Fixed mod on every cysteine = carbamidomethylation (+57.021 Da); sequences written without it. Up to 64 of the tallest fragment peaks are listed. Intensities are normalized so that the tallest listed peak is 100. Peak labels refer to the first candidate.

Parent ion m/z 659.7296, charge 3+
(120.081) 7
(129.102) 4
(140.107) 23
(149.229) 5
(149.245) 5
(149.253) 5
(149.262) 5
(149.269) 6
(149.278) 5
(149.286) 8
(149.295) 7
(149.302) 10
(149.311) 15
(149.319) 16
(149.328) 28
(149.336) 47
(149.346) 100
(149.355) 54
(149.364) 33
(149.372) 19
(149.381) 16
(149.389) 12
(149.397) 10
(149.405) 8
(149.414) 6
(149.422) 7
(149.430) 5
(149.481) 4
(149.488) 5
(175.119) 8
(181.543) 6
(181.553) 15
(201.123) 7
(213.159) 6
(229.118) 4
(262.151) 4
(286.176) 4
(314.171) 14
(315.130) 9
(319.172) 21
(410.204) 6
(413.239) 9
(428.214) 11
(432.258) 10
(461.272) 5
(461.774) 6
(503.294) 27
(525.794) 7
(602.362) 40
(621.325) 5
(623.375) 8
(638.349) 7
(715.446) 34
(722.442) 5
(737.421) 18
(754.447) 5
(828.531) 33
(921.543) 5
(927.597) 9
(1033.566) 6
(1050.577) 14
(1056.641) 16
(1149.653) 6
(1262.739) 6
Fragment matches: 175.12 = y1, 262.15 = y2, 315.13 = b3, 319.17 = y3, 410.20 = b4-18, 413.24 = int(VK[Propionyl]E), 428.21 = b4, 432.26 = y4, 461.27 = b8^2, 461.77 = b8^2 iso1, 503.29 = y5, 525.79 = b9^2, 602.36 = y6, 621.33 = b6-17, 623.38 = int(PLVK[Propionyl]E), 638.35 = b6, 715.45 = y7, 722.44 = int(PLVK[Propionyl]EV), 737.42 = b7, 828.53 = y8, 921.54 = b8, 927.60 = y9, 1033.57 = b9-17, 1050.58 = b9, 1056.64 = y10, 1149.65 = b10, 1262.74 = b11
ID: QGELPLVK[Propionyl]EVLLVALGSR
Posterior probability: 0.90
Not ruled out: none close
PTMs: propionylation on K8; Calculated mass: 1976.1670 Da; Precursor error: -0.0 ppm; Intensity explained: 38%; Backbone bonds with an ion: 14 of 17; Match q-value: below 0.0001; From protein: Cleavage and polyadenylation specificity factor subunit 1 (CPSF1, Q10570); Protein's organism: Homo sapiens; Order not shown by the fragments: Q1-E3, P5-L6

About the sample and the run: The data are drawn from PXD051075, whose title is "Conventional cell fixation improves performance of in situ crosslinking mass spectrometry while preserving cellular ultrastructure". The study's record names Escherichia coli and Homo sapiens. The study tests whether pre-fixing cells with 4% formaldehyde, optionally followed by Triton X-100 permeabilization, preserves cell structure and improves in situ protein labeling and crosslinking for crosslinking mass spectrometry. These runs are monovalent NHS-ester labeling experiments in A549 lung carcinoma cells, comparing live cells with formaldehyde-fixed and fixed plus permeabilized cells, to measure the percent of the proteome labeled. The sample: strain: A549; material: cells; treatment: 4% formaldehyde fixation; dose: 1 mM labeling reagent; time: 30 min labeling; medium: Ham's F-12K with 10% FBS. Cleaved with trypsin. Precursors were fragmented using HCD; instrument: Orbitrap Eclipse.